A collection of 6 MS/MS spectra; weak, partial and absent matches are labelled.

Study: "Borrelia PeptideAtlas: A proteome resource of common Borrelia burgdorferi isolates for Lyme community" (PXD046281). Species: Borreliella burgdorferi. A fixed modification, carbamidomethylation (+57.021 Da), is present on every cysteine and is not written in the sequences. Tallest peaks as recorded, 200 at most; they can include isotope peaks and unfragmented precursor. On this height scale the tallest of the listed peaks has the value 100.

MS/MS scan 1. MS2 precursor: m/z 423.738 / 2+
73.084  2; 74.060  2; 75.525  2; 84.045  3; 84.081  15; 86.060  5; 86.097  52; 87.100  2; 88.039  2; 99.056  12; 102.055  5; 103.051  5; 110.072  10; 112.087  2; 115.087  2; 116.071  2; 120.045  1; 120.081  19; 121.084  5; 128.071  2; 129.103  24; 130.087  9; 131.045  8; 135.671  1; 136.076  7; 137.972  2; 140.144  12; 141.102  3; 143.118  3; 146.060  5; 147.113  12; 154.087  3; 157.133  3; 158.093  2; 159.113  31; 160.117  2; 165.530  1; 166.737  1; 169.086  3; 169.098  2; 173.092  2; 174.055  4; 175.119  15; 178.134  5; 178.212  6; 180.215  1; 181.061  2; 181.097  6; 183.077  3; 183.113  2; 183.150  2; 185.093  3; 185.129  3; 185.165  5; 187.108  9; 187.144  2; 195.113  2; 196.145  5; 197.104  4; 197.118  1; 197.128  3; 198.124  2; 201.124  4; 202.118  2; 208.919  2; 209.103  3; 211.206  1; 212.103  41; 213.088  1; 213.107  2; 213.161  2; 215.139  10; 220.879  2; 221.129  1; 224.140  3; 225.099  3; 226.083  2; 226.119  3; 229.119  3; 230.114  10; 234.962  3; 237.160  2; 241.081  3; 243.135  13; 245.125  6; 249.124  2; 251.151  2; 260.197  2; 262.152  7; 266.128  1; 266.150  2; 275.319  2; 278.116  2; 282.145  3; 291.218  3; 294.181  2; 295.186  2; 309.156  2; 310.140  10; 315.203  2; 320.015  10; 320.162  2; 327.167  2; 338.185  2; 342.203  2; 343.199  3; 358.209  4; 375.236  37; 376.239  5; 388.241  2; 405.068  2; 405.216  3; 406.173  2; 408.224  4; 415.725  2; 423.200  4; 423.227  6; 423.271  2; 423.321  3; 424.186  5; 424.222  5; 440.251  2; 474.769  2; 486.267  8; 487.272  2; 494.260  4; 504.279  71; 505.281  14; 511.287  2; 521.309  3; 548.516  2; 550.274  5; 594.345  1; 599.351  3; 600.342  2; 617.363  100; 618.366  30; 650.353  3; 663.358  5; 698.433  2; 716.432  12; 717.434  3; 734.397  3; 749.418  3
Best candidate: [Acetyl]-SVLELSR picked at isotope +1 (90%)
Backbone bonds with an ion: 6 of 6
Fragment matches: {"617.36": "y5+", "504.28": "y4+", "86.10": "imm L/I", "375.24": "y3+", "618.37": "y5+ M+1", "175.12": "y1+", "505.28": "y4+ M+1", "243.14": "internal LE", "716.43": "y6+", "215.14": "internal LE-CO", "486.27": "y4-H2O+", "262.15": "y2+", "245.13": "y2-NH3+", "376.24": "y3+ M+1", "102.06": "a1+", "185.17": "internal VL-CO", "201.12": "a2+", "358.21": "y3-NH3+", "717.43": "y6+ M+1", "599.35": "y5-H2O+", "84.05": "imm E-H2O", "229.12": "b2+", "112.09": "imm R-NH3", "342.20": "b3+", "487.27": "y4-H2O+ M+1", "213.16": "internal VL", "600.34": "y5-NH3+", "158.09": "y1-NH3+", "87.10": "imm L/I M+1"}

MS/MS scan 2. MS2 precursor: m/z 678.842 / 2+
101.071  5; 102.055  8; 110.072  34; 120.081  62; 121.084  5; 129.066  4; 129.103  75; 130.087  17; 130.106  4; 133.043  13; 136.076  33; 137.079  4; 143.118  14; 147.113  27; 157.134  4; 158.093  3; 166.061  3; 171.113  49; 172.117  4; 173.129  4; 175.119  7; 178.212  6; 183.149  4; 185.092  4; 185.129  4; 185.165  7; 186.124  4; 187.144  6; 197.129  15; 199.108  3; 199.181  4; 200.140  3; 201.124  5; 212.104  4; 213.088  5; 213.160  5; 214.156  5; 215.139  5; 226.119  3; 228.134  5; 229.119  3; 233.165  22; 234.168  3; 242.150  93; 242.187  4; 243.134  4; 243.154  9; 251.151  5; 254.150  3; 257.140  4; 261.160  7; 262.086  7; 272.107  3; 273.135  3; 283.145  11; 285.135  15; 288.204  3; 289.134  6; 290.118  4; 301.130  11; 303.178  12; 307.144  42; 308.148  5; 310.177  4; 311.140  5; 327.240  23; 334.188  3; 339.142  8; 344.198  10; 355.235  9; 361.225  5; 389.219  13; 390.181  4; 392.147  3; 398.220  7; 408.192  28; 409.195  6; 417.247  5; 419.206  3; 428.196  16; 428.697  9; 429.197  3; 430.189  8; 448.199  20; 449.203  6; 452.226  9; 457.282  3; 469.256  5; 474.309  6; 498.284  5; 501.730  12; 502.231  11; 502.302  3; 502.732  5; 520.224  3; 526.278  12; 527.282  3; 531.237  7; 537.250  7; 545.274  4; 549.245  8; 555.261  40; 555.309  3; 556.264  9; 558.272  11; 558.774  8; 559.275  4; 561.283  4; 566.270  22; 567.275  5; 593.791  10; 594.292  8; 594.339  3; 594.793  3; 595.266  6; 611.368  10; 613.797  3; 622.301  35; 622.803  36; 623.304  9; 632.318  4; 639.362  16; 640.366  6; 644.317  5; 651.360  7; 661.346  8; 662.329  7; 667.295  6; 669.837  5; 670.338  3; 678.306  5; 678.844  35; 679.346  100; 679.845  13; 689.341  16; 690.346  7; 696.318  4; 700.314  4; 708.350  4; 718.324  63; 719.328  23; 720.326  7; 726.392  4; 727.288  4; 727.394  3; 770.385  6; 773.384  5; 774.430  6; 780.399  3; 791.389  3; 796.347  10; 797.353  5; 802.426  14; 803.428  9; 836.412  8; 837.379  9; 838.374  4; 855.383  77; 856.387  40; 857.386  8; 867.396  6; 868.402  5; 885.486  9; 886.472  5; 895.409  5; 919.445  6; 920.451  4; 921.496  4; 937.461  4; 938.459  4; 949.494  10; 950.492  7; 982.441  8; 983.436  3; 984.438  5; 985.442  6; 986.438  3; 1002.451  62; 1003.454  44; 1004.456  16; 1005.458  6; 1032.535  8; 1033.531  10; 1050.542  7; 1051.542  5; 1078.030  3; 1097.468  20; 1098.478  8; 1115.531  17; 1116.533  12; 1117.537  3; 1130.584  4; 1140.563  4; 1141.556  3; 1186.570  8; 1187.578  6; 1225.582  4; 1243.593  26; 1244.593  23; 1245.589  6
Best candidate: IGALFHYFTCK (99%)
Backbone bonds with an ion: 10 of 10
Fragment matches: {"242.15": "b3+", "855.38": "y6+", "129.10": "y1-H2O+", "718.32": "y5+", "1002.45": "y7+", "120.08": "imm F", "171.11": "b2+", "1003.45": "y7+ M+1", "307.14": "y2+", "555.26": "y4+", "856.39": "y6+ M+1", "622.80": "y10++ M+1", "678.84": "precursor++", "622.30": "y10++", "110.07": "imm H", "136.08": "imm Y", "408.19": "y3+", "147.11": "y1+", "1243.59": "y10+", "1244.59": "y10+ M+1", "719.33": "y5+ M+1", "327.24": "a4+", "233.17": "internal LF-CO", "448.20": "internal FHY", "130.09": "y1-NH3+", "1115.53": "y8+", "1004.46": "y7+ M+2", "639.36": "b6+", "428.20": "y6++", "285.14": "internal FH", "802.43": "b7+", "143.12": "a2+", "133.04": "imm C(cam)", "389.22": "internal GALF", "501.73": "y7++", "1116.53": "y8+ M+1", "283.15": "internal YF-CO", "502.23": "y7++ M+1", "301.13": "internal HY", "558.27": "y8++", "1033.53": "b9-H2O+ M+1", "949.49": "b8+", "611.37": "a6+", "593.79": "y9++", "355.24": "b4+", "803.43": "b7+ M+1", "243.15": "b3+ M+1", "556.26": "y4+ M+1", "837.38": "y6-H2O+", "428.70": "y6++ M+1", "623.30": "y10++ M+2", "857.39": "y6+ M+2", "1032.54": "b9-H2O+", "558.77": "y8++ M+1", "594.29": "y9++ M+1", "1186.57": "y9+", "549.25": "internal HYFT", "261.16": "internal LF", "398.22": "internal LFH", "537.25": "y4-H2O+", "1050.54": "b9+", "950.49": "b8+ M+1", "720.33": "y5+ M+2", "262.09": "internal TC", "1005.46": "y7+ M+3", "1245.59": "y10+ M+2", "774.43": "a7+", "1187.58": "y9+ M+1", "640.37": "b6+ M+1", "474.31": "a5+", "985.44": "y7-H2O+ M+1", "289.13": "y2-H2O+", "409.20": "y3+ M+1", "595.27": "internal FHYF", "449.20": "internal FHY M+1", "101.07": "internal GA-CO", "121.08": "imm F M+1", "502.73": "y7++ M+2", "308.15": "y2+ M+1", "311.14": "internal YF", "984.44": "y7-H2O+", "669.84": "precursor-H2O++", "214.16": "a3+", "469.26": "internal ALFH", "1051.54": "b9+ M+1", "185.13": "internal AL", "130.11": "y1-H2O+ M+1", "157.13": "internal AL-CO", "561.28": "internal LFHY", "838.37": "y6-H2O+ M+1", "921.50": "a8+", "290.12": "y2-NH3+", "172.12": "b2+ M+1", "257.14": "internal FH-CO", "700.31": "y5-H2O+", "137.08": "imm Y M+1", "559.28": "y8++ M+2", "129.07": "internal GA", "390.18": "y3-H2O+", "1225.58": "y10-H2O+", "594.79": "y9++ M+2", "1117.54": "y8+ M+2", "502.30": "b5+", "273.14": "internal HY-CO", "234.17": "internal LF-CO M+1", "670.34": "precursor-H2O++ M+1", "986.44": "y7-H2O+ M+2", "429.20": "y6++ M+2"}

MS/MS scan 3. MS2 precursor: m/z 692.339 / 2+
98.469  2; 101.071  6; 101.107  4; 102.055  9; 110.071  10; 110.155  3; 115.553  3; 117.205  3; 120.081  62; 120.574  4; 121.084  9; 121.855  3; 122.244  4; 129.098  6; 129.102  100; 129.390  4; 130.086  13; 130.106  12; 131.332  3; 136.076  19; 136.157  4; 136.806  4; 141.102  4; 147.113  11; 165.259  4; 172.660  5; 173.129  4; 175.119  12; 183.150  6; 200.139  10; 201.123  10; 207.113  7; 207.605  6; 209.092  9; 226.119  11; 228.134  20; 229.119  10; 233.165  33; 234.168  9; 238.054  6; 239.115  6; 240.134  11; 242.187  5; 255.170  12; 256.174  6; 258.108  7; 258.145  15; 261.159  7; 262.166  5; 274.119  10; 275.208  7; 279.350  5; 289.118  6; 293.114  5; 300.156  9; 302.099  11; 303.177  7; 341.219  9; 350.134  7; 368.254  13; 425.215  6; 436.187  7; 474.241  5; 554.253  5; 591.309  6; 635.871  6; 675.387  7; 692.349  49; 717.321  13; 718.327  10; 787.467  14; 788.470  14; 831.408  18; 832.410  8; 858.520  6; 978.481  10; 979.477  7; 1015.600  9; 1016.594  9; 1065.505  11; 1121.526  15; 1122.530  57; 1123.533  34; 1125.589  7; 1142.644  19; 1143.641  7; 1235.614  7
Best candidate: unassigned

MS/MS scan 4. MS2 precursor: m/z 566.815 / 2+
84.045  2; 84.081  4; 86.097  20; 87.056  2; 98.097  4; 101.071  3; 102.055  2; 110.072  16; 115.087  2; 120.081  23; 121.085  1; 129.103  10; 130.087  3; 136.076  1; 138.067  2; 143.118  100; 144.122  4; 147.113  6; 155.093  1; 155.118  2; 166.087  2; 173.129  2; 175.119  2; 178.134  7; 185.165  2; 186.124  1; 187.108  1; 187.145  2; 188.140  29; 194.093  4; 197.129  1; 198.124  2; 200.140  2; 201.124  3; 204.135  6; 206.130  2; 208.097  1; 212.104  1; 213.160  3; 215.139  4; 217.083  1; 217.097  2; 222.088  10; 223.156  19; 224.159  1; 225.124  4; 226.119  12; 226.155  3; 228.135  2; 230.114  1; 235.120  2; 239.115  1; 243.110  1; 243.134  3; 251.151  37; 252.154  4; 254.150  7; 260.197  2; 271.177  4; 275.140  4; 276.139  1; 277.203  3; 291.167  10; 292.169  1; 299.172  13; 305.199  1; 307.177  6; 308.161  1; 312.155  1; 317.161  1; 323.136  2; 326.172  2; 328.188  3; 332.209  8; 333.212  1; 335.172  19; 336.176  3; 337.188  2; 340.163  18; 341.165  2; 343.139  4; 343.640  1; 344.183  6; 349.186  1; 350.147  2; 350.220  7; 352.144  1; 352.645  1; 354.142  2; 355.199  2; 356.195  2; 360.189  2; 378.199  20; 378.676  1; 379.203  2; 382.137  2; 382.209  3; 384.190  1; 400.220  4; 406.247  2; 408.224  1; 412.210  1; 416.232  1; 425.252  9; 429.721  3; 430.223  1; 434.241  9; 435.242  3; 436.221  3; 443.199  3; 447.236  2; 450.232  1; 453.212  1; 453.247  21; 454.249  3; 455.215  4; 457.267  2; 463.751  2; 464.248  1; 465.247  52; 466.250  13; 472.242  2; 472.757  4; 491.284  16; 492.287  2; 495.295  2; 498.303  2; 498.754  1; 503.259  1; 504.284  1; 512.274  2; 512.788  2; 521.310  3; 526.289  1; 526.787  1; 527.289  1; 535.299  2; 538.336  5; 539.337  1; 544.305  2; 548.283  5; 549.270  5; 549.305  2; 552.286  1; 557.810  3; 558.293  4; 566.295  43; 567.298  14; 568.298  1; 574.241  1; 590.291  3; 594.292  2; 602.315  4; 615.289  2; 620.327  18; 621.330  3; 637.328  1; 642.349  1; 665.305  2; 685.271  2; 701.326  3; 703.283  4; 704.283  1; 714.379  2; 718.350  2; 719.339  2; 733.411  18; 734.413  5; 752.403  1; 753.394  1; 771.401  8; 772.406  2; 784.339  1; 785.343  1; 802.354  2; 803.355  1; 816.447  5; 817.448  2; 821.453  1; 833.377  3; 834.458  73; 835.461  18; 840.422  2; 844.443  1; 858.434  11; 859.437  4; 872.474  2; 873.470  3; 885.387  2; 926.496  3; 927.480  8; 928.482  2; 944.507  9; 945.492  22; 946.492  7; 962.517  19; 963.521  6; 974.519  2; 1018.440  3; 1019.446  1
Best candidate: [Acetyl]-N[Deamidated]KKVELSSGK (99%)
Backbone bonds with an ion: 6 of 9
Fragment matches: {"465.25": "b8++", "378.20": "y4+", "86.10": "imm L/I", "620.33": "y6+", "491.28": "y5+", "291.17": "y3+", "129.10": "y1-H2O+", "204.14": "y2+", "147.11": "y1+", "602.32": "y6-H2O+", "84.08": "imm K-NH3", "130.09": "y1-NH3+", "621.33": "y6+ M+1", "557.81": "precursor-H2O++", "492.29": "y5+ M+1", "495.30": "b4-H2O+", "379.20": "y4+ M+1", "84.05": "imm E-H2O", "102.06": "imm E", "360.19": "y4-H2O+", "187.11": "y2-NH3+", "186.12": "y2-H2O+", "642.35": "b5+", "292.17": "y3+ M+1"}

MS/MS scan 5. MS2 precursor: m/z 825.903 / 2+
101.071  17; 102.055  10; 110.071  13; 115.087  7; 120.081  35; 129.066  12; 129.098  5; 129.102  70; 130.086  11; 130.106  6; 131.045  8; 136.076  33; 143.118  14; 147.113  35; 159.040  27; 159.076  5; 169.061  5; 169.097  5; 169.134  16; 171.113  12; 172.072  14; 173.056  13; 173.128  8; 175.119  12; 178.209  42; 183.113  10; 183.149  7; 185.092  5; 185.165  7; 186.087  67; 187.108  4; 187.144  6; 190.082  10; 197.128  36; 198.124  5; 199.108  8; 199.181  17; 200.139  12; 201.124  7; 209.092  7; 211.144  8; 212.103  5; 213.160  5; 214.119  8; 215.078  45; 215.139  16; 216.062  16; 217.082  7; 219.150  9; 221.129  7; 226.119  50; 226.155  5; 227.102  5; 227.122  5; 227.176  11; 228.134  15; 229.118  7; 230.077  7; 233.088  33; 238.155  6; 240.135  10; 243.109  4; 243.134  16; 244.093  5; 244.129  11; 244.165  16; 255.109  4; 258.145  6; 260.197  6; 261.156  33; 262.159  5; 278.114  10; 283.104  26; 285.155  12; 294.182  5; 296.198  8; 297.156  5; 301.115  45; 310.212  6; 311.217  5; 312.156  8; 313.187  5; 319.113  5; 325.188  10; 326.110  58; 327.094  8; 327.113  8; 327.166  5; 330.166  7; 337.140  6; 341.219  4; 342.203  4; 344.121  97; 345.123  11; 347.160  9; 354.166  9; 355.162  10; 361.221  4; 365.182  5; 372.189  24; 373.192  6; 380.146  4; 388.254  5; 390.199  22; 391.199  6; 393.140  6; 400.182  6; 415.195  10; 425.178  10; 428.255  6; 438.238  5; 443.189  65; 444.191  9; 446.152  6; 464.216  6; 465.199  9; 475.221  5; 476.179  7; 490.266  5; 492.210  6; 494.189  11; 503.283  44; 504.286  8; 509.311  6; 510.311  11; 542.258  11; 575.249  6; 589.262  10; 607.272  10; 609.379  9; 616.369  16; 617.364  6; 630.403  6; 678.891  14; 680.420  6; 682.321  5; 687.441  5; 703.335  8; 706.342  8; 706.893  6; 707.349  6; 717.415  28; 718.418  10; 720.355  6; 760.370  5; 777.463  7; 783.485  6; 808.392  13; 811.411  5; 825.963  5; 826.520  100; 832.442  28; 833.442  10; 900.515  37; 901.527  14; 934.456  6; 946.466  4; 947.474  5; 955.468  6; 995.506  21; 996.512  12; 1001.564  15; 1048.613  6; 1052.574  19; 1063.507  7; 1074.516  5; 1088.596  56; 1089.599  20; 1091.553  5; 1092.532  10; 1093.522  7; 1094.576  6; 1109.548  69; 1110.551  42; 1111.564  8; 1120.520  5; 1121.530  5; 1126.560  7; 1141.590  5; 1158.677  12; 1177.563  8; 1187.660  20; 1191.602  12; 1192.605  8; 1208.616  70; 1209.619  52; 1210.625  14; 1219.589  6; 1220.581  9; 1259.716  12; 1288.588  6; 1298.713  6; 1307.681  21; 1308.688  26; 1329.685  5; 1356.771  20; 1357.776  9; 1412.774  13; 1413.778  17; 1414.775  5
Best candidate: [Acetyl]-DGQ[Deamidated]VVNYDTLLENK (90%)
Backbone bonds with an ion: 11 of 13
Fragment matches: {"1208.62": "y10+", "129.10": "y1-H2O+", "1109.55": "y9+", "1209.62": "y10+ M+1", "503.28": "y4+", "1110.55": "y9+ M+1", "147.11": "y1+", "261.16": "y2+", "136.08": "imm Y", "832.44": "y7+", "717.42": "y6+", "1308.69": "y11+ M+1", "372.19": "y3-H2O+", "390.20": "y3+", "995.51": "y8+", "1307.68": "y11+", "616.37": "y5+", "1210.63": "y10+ M+2", "996.51": "y8+ M+1", "494.19": "internal NYDT", "244.13": "y2-NH3+", "130.09": "y1-NH3+", "718.42": "y6+ M+1", "1092.53": "y9-NH3+", "833.44": "y7+ M+1", "102.06": "imm E", "504.29": "y4+ M+1", "312.16": "internal DTL-H2O", "1111.56": "y9+ M+2", "1093.52": "y9-NH3+ M+1", "330.17": "internal DTL", "130.11": "y1-H2O+ M+1", "391.20": "y3+ M+1", "393.14": "internal NYD", "373.19": "y3-H2O+ M+1", "492.21": "internal VNYD", "617.36": "y5+ M+1", "313.19": "internal VVN", "262.16": "y2+ M+1", "380.15": "internal YDT"}

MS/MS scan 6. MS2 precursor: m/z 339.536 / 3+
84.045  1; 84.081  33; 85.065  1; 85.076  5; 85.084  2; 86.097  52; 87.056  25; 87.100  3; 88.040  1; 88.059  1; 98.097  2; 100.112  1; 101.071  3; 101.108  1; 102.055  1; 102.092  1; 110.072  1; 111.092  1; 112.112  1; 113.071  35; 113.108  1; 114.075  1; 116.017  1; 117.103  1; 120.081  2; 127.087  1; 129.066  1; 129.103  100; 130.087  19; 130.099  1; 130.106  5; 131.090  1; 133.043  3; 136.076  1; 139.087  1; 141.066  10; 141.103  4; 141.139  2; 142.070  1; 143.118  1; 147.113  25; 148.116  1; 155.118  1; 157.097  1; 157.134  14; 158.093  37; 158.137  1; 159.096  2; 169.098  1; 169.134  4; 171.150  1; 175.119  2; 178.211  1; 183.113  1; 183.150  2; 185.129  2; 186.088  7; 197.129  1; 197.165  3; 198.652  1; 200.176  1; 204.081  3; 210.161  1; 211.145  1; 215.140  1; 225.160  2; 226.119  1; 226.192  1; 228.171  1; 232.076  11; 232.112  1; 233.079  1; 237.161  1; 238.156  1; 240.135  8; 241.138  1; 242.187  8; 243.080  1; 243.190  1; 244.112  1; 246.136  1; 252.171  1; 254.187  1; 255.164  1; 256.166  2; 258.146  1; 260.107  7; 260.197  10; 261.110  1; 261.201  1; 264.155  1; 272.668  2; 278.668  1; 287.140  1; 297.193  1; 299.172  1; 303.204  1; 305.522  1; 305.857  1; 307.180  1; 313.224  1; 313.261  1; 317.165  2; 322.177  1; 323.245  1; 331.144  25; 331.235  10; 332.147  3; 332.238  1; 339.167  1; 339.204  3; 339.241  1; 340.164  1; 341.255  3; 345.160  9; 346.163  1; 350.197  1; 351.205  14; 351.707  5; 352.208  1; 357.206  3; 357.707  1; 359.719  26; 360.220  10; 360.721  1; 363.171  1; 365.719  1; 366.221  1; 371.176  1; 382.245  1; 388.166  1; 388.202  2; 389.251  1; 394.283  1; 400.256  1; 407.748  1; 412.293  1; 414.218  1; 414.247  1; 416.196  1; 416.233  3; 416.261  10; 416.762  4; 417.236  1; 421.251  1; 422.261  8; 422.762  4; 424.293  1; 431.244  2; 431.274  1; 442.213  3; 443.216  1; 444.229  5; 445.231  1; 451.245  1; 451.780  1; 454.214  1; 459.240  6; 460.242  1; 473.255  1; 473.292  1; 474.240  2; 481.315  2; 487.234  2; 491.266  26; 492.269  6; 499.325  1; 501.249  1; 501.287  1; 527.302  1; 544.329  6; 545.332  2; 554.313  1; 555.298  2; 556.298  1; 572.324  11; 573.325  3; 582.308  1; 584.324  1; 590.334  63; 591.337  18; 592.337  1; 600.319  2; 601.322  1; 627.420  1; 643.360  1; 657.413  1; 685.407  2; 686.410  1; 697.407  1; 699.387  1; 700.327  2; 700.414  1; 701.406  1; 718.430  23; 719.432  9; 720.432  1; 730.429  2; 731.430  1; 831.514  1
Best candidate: unidentified